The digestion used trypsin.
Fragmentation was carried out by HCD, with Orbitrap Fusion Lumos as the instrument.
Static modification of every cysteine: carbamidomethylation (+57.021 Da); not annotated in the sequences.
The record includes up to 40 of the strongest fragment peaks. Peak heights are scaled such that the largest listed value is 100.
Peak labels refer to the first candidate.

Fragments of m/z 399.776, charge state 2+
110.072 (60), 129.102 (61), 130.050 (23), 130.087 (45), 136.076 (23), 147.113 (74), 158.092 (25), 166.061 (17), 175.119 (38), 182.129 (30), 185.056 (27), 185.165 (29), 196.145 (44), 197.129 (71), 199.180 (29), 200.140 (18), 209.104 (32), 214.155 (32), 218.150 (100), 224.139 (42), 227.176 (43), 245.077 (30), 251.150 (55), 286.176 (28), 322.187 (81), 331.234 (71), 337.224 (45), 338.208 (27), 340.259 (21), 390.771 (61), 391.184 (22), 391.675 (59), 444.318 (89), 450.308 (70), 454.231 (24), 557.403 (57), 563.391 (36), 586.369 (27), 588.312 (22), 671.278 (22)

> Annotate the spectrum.
- y2, 218.150
- y4, 444.318
- y1, 147.113
- y3, 331.234
- b4-H2O, 450.308
- prec-H2O++, 390.771
- y1-H2O, 129.102
- y5, 557.403
- y1-NH3, 130.087
- b3-H2O, 337.224
- LI internal, 227.176
- b2-H2O, 224.139
- b5-H2O, 563.391
- a2, 214.155
- LI-CO internal, 199.180
- b3-NH3, 338.208
- LIL internal, 340.259
- y2-H2O, 200.140

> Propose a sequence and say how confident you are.
1) QLILLAK - 99%

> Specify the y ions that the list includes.
y1, y2, y3, y4 and y5.

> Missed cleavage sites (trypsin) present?
It has none.

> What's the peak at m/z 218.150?
m/z 218.150 represents y2, namely the last 2 residues (AK), charge 1+.

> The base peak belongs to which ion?
The signal at m/z 218.150 is annotated y2: the last 2 residues (AK), charge 1+.